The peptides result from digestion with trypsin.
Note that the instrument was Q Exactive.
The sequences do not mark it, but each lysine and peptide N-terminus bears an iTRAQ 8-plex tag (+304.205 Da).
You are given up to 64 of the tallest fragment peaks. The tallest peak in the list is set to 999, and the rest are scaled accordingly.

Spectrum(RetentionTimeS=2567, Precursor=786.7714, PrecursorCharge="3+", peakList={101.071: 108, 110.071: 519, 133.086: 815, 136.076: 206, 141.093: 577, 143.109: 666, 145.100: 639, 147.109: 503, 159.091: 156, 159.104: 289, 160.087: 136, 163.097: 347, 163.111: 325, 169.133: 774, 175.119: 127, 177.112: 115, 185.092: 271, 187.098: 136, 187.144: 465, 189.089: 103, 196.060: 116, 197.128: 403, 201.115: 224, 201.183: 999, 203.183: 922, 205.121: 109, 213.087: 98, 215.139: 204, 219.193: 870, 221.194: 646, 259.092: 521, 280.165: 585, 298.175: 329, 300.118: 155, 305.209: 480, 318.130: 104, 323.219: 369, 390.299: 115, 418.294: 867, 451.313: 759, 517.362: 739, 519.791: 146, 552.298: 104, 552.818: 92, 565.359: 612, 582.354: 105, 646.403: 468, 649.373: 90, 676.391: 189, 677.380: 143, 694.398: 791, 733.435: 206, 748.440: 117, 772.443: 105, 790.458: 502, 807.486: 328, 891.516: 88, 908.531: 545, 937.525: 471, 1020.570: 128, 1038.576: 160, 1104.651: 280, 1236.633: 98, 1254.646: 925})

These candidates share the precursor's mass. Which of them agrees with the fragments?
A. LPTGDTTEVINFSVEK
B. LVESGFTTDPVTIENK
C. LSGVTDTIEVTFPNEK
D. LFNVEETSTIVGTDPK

Candidate B, LVESGFTTDPVTIENK. A count of matched b and y ions gives 2 for A, 14 for B, 3 for C and 3 for D.

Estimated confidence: 99%
Interpreted peaks: 280.165 -> int. PVT-H2O; 298.175 -> int. PVT; 300.118 -> int. TTD-H2O; 305.209 -> tag ion; 318.130 -> int. TTD; 390.299 -> a(1); 418.294 -> b(1); 451.313 -> y(1); 517.362 -> b(2); 565.359 -> y(2); 646.403 -> b(3); 676.391 -> y(3)-H2O; 677.380 -> y(3)-NH3; 694.398 -> y(3); 733.435 -> b(4); 772.443 -> b(5)-H2O; 790.458 -> b(5); 807.486 -> y(4); 908.531 -> y(5); 937.525 -> b(6); 1020.570 -> b(7)-H2O; 1038.576 -> b(7); 1104.651 -> y(7); 1236.633 -> b(9)-H2O; 1254.646 -> b(9)